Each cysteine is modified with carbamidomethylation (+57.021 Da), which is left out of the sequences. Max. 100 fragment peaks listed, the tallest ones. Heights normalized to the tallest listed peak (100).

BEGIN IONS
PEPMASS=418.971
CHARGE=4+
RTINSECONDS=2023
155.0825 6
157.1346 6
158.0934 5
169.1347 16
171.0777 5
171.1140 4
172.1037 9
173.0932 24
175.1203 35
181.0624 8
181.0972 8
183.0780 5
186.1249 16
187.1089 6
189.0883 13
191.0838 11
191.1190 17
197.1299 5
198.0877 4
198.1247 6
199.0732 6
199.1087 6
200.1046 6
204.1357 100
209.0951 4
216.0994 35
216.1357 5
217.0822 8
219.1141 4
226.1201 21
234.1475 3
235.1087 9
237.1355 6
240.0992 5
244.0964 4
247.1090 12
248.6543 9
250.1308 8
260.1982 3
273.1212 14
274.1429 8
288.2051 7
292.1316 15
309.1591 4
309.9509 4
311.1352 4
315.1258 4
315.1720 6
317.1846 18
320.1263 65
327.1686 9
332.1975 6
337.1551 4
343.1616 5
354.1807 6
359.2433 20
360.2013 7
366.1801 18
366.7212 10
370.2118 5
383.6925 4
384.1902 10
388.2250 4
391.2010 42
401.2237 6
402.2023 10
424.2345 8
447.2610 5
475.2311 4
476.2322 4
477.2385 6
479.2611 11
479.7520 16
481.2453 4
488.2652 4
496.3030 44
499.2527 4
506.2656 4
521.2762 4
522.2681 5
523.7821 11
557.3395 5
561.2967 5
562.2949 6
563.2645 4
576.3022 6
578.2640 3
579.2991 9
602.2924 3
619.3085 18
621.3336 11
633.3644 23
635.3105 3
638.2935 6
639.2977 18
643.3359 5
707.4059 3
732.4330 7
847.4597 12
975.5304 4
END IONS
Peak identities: 175.1203 (y(1)+), 288.2051 (y(2)+), 359.2433 (y(3)+), 496.3030 (y(4)+), 248.6543 (y(4)++), 633.3644 (y(5)+), 317.1846 (y(5)++), 732.4330 (y(6)+), 366.7212 (y(6)++), 847.4597 (y(7)+), 424.2345 (y(7)++), 488.2652 (y(8)++), 523.7821 (y(9)++), 173.0932 (b(2)+), 274.1429 (b(3)+), 499.2527 (b(5)+), 158.0934 (y(1)-NH3+), 479.2611 (y(8)-H2O++), 479.7520 (y(8)-NH3++), 579.2991 (y(10)-NH3++), 643.3359 (y(11)-NH3++), 155.0825 (b(2)-H2O+), 481.2453 (b(5)-H2O+), 309.1591 (int(TPQ-H2O)), 327.1686 (int(TPQ)), 343.1616 (int(QDV)), 354.1807 (int(PQQ))
Top candidate: TATPQQAQDVHHALR, 0.99
Chemical formula: C70H113N25O23 | Share of listed intensity explained: 30% | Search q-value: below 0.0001 | Protein match: Triosephosphate isomerase (Tpi, P82204) | Organism: Bombyx mori | Observed mass: 1671.855 Da

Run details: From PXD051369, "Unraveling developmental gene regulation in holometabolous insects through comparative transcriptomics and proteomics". Material from Bombyx mori was analysed. Experimental condition: material: whole animal; time: egg, freshly laid (white); stage: egg. The proteins were cleaved with trypsin. For these measurements the instrument was Orbitrap Exploris 480 and fragmentation was done by HCD.